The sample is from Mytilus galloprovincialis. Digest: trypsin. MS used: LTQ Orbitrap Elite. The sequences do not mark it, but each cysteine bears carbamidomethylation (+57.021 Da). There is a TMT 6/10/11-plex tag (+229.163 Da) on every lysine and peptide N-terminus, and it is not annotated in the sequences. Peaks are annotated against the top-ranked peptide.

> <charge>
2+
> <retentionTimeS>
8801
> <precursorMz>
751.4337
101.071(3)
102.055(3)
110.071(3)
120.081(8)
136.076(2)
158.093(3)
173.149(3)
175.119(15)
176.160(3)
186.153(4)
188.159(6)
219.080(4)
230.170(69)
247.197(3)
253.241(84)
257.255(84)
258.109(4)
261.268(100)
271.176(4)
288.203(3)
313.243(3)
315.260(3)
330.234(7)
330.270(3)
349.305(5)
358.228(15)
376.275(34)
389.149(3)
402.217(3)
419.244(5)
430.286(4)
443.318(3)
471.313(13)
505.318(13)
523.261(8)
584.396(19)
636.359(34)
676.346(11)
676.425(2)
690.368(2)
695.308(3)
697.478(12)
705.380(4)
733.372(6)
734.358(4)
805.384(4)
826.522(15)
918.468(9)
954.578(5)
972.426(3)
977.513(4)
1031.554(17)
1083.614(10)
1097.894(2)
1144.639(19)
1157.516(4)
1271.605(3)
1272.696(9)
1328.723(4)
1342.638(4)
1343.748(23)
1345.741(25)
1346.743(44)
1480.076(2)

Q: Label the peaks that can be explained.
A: 175.119 = y1; 288.203 = y2; 419.244 = y3; 676.346 = y5; 805.384 = y6; 918.468 = y7; 1031.554 = y8; 1144.639 = y9; 358.228 = b1; 471.313 = b2; 584.396 = b3; 697.478 = b4; 826.522 = b5; 954.578 = b6; 1083.614 = b7; 158.093 = y1-NH3; 271.176 = y2-NH3; 402.217 = y3-NH3; 330.234 = a1; 443.318 = a2; 389.149 = internal QEM; 101.071 = imm(Q); 102.055 = imm(E); 230.170 = whole tag

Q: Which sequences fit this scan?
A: QLLLEQEMLR [99%]